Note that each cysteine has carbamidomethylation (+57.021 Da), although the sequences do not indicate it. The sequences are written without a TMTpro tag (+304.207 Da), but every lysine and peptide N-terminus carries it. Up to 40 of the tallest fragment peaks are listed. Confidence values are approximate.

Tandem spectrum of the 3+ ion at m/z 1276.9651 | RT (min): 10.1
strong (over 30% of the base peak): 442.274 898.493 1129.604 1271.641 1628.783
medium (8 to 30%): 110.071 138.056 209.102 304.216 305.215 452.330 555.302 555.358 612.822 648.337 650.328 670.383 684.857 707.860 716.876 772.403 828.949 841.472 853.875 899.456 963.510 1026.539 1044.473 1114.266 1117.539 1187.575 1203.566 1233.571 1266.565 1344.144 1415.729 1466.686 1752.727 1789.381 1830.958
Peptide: HIDIDPNNAHILDGNAADLQAECDAFENK [90%]
PTMs: only the fixed ones
Elemental formula: C151[13C]14H256N42[15N]4O56S
Matched intensity: 35%
Cleavages seen: 8 of 28
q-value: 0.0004
From protein: Glucosamine-6-phosphate deaminase 2 (GNPDA2, Q8TDQ7)
Precursor neutral mass: 3827.873 Da
Ions assigned:
- y4, 841.472
- y7, 1187.575
- y11, 1628.783
- b1, 442.274
- b2, 555.358
- b3, 670.383
- b5, 898.493
- b7^2, 555.302
- b10-NH3^2, 707.860
- imm H, 110.071
- intact tag, 305.215

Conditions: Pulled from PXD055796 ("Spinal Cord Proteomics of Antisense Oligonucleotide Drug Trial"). The sample was prepared from Homo sapiens. Sample conditions: run type: fraction series; material: spinal cord tissue; extract: high-pH reversed-phase peptide fraction; fraction: 55. Digestion: trypsin. Acquisition details: instrument Orbitrap Astral, fragmentation HCD.